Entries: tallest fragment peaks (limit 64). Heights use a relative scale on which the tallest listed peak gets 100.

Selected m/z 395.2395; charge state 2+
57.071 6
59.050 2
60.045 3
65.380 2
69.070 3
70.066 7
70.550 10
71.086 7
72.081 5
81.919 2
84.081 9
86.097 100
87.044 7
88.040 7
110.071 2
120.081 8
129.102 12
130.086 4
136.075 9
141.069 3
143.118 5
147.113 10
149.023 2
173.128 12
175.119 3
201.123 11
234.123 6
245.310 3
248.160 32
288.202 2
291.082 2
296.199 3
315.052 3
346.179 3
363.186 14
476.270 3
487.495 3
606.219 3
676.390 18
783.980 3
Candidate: LSILN(+0.98)TK
Est. probability: 0.90
Alternatives: LVTDLTK (prob. 0.10)
The fragments do not clearly separate these candidates.
Molecular formula: C35H64N8O12
Monoisotopic mass: 788.4644 Da
Mass error: +0.1 ppm
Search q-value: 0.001
Organism: Flavobacterium johnsoniae
Measured neutral mass: 788.464 Da
Residues whose order the peaks leave open: none
Ion assignments, taking the likeliest candidate: 60.05 = S immonium, 84.08 = K-NH3 immonium, 86.10 = L/I immonium, 129.10 = y(1)-H2O, 130.09 = y(1)-NH3, 147.11 = y(1), 173.13 = a(2), 201.12 = b(2), 248.16 = y(2), 296.20 = b(3)-H2O, 363.19 = y(3), 476.27 = y(4), 676.39 = y(6)

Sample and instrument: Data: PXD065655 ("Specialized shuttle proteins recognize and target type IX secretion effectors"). Sample source (organism): Flavobacterium johnsoniae. Sample conditions: strain: CJ1827 (streptomycin-resistant derivative of ATCC 17061); material: cell lysate; medium: Casitone Yeast Extract (CYE); extract: anti-GFP co-immunoprecipitation after DSSO cross-linking. Digest: trypsin. The measurements were made on Q Exactive Plus. Charge deconvolution was applied to those fragments whose charge was readable.